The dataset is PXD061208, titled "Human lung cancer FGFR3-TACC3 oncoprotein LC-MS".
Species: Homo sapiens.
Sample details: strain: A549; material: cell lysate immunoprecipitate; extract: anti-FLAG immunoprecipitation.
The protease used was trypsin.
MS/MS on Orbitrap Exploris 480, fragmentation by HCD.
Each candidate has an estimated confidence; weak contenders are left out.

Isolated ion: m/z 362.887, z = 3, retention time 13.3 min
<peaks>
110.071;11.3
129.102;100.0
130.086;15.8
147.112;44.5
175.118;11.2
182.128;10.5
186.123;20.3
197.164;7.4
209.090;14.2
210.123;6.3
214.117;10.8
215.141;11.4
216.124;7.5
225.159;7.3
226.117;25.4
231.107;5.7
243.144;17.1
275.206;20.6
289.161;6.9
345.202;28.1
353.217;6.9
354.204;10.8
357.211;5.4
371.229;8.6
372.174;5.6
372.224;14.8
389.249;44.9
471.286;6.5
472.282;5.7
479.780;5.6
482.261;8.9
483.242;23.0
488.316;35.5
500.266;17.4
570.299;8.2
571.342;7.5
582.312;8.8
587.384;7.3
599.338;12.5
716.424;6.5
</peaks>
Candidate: KLEEVVNKK (0.99)
Formula: C48H87N13O15
Monoisotopic mass: 1085.6445 Da
Share of listed intensity explained: 75%
Bond coverage: 7 of 8
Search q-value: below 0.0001
Protein match: Zinc finger CCCH domain-containing protein 15 (ZC3H15, Q8WU90)
Location: 157-165
Neutral mass: 1085.639 Da
Order not fixed by the main ion series: L2-E3
Fragment matches: y1-H2O 129.102 | y1-NH3 130.086 | y1 147.112 | internal VN-CO 186.123 | internal VN 214.117 | b2-NH3 225.159 | internal NK 243.144 | y2 275.206 | b3-H2O 353.217 | b3-NH3 354.204 | p-NH3+++ 357.211 | b3 371.229 | internal LEE 372.174 | y3-NH3 372.224 | y3 389.249 | y4-NH3 471.286 | y8++ 479.780 | b4-H2O 482.261 | b4-NH3 483.242 | y4 488.316 | b4 500.266 | a5 571.342 | b5-NH3 582.312 | y5 587.384 | b5 599.338 | y6 716.424